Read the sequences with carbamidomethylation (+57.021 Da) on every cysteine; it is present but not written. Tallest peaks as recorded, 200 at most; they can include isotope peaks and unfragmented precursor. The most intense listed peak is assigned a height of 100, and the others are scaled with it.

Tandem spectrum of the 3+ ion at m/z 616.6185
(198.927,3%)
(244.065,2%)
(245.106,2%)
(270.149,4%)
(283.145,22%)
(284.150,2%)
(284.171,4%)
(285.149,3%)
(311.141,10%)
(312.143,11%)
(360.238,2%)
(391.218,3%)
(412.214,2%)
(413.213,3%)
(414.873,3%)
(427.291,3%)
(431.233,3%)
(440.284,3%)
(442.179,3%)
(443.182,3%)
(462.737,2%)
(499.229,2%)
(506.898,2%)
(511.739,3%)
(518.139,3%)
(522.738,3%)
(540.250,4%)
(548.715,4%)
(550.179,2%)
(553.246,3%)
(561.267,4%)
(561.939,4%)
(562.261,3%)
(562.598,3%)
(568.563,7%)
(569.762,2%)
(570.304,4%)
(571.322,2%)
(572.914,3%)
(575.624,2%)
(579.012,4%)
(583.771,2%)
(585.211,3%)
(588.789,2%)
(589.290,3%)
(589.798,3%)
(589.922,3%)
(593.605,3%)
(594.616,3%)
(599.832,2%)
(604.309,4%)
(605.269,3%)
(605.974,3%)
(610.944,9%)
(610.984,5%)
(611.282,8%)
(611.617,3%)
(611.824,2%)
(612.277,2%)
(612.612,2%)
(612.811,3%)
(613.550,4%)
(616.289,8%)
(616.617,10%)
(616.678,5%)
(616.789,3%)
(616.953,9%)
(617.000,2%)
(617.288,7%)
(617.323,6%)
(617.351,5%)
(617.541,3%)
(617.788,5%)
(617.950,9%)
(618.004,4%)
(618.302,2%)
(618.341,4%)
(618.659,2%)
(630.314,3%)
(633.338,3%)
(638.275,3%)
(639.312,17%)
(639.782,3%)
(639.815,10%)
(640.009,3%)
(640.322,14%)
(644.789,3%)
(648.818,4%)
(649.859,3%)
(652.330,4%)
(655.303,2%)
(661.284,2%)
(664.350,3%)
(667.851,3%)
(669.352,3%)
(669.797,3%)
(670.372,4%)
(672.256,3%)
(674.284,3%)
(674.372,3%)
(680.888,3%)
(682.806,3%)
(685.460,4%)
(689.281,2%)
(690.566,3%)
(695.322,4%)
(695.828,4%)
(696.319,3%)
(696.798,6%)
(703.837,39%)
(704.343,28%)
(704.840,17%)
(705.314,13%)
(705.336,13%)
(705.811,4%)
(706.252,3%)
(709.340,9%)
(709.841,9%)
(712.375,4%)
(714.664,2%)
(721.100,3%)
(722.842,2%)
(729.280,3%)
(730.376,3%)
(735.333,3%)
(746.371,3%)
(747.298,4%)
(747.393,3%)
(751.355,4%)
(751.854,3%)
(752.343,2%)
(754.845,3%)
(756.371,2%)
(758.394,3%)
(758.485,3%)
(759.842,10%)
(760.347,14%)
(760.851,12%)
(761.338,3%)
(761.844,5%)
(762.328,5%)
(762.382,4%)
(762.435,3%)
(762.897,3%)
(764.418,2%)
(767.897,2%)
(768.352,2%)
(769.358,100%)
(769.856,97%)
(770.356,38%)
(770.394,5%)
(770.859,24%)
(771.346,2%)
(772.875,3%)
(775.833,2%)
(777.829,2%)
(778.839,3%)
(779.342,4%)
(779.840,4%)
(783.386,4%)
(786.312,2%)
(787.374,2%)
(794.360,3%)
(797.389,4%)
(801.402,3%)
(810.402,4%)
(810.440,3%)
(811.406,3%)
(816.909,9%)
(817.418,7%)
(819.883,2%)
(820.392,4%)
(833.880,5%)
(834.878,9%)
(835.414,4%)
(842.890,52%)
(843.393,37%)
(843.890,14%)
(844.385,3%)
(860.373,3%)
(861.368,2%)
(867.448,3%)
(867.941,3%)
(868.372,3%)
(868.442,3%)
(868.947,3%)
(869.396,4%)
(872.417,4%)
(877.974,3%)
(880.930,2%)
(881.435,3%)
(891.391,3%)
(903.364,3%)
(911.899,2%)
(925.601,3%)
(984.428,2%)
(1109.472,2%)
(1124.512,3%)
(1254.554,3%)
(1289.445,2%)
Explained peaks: 284.171 y2 +HK | 588.789 y9++ | 639.312 y10++ +T | 703.837 y11++ +E | 769.358 y12++ +M | 842.890 y13++ +F | 562.261 y13+++ | 311.141 b2 +YF | 442.179 b3 +M | 644.789 b10++ | 462.737 y7-H2O++ | 630.314 y10-H2O++ | 695.322 y11-NH3++ | 760.347 y12-H2O++ | 833.880 y13-H2O++ | 522.738 b8-H2O++ | 283.145 a2 | 610.944 prec-NH3+++ | 616.617 prec+++ | 284.150 a2 13C | 562.598 y13+++ 13C | 611.282 prec-NH3+++ 13C | 611.617 prec-NH3+++ 13C2 | 616.953 prec+++ 13C | 617.288 prec+++ 13C2 | 639.815 y10++ 13C | 640.322 y10++ 13C2 | 695.828 y11-NH3++ 13C | 704.343 y11++ 13C | 704.840 y11++ 13C2 | 705.336 y11++ 13C3 | 760.851 y12-H2O++ 13C | 769.856 y12++ 13C | 770.356 y12++ 13C2 | 770.859 y12++ 13C3 | 843.393 y13++ 13C | 843.890 y13++ 13C2 | 844.385 y13++ 13C3
Suggested sequence: YFMETSFRPEEFHK [99%]
Formula: C86H118N20O24S; Error: -0.6 ppm; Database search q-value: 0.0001

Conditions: Biological source: Flavobacterium sp. F52. Sample conditions: strain: DSM2064 (UW101); material: whole cells; medium: minimal A medium with glucose. Protease for the digest: trypsin. Mass spectrometer: Orbitrap Fusion.